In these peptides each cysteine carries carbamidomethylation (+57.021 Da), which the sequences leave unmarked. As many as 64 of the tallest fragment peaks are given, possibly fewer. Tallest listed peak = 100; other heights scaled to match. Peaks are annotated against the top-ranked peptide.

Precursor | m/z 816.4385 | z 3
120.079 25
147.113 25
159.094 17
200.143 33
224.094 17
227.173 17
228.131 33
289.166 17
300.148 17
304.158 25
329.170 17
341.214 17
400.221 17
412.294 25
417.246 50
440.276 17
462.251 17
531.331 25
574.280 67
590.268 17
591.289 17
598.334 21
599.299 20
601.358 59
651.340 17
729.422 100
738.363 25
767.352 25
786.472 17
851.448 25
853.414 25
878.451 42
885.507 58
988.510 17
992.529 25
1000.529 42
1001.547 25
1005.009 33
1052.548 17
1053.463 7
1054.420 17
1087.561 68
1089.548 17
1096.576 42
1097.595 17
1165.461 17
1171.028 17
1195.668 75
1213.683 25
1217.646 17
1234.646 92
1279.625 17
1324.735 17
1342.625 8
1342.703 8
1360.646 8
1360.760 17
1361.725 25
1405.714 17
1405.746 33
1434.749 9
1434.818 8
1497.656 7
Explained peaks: 120.079 (immonium F), 200.143 (a3), 227.173 (internal LI), 228.131 (b3), 304.158 (y2), 341.214 (b4), 400.221 (y3-NH3), 417.246 (y3), 440.276 (b5), 601.358 (y5), 729.422 (y6), 885.507 (y8), 1000.529 (y9), 1087.561 (y10), 1096.576 (b13-H2O), 1234.646 (y11), 1342.703 (b15-H2O), 1434.749 (y13)
Potential peptides:
* AGVLVGTGMGGLTVFSDGVQALIER (probable)
Formula: C107H179N29O34S; Monoisotopic mass: 2446.2890 Da; Precursor error: +1.9 ppm; Share of listed intensity explained: 42%; Cleavages seen: 12 of 24; Protein match: 3-oxoacyl-[acyl-carrier-protein] synthase (CEY00_Acc21320, A0A2R6Q6P9); Species: Actinidia chinensis

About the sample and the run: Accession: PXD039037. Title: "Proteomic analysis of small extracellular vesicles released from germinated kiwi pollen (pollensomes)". This sample is of Actinidia chinensis origin. Recorded for this sample: material: extracellular vesicles from pollen; treatment: germinated pollen; medium: germination medium (10% sucrose, boric acid, calcium nitrate). Enzyme: trypsin. Note that the instrument was TripleTOF 6600.